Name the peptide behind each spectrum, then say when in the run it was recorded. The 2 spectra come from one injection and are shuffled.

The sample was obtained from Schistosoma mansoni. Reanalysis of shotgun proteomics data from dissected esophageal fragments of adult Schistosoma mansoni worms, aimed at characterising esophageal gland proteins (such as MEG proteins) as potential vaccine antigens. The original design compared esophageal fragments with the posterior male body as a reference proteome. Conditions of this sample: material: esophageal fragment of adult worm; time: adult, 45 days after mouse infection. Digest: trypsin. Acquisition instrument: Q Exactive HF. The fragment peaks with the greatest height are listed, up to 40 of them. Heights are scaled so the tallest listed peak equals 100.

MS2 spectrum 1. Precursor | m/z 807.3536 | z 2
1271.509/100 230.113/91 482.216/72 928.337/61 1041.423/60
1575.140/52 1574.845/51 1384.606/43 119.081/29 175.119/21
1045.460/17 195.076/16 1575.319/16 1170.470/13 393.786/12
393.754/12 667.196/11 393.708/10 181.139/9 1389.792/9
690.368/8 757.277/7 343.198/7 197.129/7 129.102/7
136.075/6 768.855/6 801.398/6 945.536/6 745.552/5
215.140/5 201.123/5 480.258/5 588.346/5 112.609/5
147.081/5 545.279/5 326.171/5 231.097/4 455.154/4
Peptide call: TQITELGNC(cam)N(deam)FC(cam)R (98%)
Fragment annotation: 175.119 (y1); 197.129 (int IT-18); 215.140 (int IT); 230.113 (b2); 231.097 (int TE); 326.171 (b3-17); 343.198 (b3); 482.216 (y3); 757.277 (y5); 928.337 (y7); 1041.423 (y8); 1170.470 (y9); 1271.509 (y10); 1384.606 (y11)
Recorded at 49.1 min

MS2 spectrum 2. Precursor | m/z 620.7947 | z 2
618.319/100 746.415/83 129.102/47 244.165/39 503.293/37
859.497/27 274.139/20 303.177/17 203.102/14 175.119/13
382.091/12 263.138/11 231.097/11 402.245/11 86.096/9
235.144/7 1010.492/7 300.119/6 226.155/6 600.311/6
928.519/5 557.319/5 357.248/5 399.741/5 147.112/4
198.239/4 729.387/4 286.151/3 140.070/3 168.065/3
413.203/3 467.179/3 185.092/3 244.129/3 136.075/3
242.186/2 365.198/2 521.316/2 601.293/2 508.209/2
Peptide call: TEC(triox)LKDTVQR (90%)
Fragment annotation: 86.096 (immonium L/I); 175.119 (y1); 203.102 (a2); 231.097 (b2); 242.186 (int LK); 244.129 (int KD); 286.151 (y2-17); 303.177 (y2); 365.198 (y6-17^2); 382.091 (b3); 402.245 (y3); 503.293 (y4); 508.209 (int C(triox)LKD); 600.311 (y5-18); 601.293 (y5-17); 618.319 (y5); 729.387 (y6-17); 746.415 (y6); 859.497 (y7); 1010.492 (y8)
Recorded at 28.9 min